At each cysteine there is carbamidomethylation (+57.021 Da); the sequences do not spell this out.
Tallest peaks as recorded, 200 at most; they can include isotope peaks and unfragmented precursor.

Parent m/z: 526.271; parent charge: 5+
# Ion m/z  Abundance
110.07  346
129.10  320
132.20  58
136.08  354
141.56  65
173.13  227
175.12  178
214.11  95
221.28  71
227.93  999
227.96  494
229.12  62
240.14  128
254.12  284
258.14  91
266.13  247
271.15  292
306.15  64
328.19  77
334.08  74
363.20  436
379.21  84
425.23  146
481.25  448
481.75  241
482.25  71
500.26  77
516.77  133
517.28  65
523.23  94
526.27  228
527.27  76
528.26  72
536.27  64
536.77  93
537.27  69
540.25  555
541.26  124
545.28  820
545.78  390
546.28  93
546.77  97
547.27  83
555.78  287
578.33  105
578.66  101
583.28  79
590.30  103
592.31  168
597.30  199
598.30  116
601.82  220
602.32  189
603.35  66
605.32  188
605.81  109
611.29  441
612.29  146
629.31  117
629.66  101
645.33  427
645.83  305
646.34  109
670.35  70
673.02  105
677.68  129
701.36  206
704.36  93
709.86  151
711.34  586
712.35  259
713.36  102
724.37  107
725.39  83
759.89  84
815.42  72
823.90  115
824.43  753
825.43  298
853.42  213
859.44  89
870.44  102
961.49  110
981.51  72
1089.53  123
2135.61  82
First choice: NRPGN(+0.98)ALEKEVESIGAHLNAYSTR
Certainty: confident
Matched intensity: 74% | From protein: Cytochrome b-c1 complex subunit 1, mitochondrial (Uqcrc1, Q9CZ13) | Protein positions: 103-126
Ion assignments:
175.12 y1
363.20 y3
597.30 y5
711.34 y6
824.43 y7
961.49 y8
481.25 y8^2
516.77 y9^2
1089.53 y10
545.28 y10^2
601.82 y11^2
645.33 y12^2
709.86 y13^2
823.90 y15^2
592.31 y16^3
673.02 y18^3
271.15 b2
425.23 b4
540.25 b5
611.29 b6
306.15 b6^2
724.37 b7
853.42 b8
981.51 b9
555.78 b10^2
605.32 b11^2
677.68 b19^3
701.36 b20^3
536.27 y10-H2O^2
254.12 b2-NH3
523.23 b5-NH3
546.77 b10-H2O^2
704.36 b13-H2O^2
825.43 a8
526.27 precursor^5
229.12 int. EV
240.14 int. EK-H2O
258.14 int. EK
266.13 int. GAH
379.21 int. IGAH
110.07 imm. H
136.08 imm. Y
481.75 y8^2 isotope
482.25 y8^2 2nd isotope
541.26 b5 isotope
545.78 y10^2 isotope
546.28 y10^2 2nd isotope
547.27 b10-H2O^2 isotope
598.30 y5 isotope
602.32 y11^2 isotope
612.29 b6 isotope
645.83 y12^2 isotope
646.34 y12^2 2nd isotope
712.35 y6 isotope

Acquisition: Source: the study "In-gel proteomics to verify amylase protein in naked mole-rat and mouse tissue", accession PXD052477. Species in the dataset: Mus musculus and Heterocephalus glaber. Tissue homogenized in RIPA, SDS-PAGE, gel bands (22-65 kDa) excised, reduced, alkylated, trypsin digested, StageTip cleanup; nanoLC C18 on Orbitrap Exploris 480 with FAIMS (-40/-60 V), DDA top 12. Recorded for this sample: extract: in-gel tryptic digest. enzyme=trypsin. Fragment spectra were generated by HCD and measured on Orbitrap Exploris 480.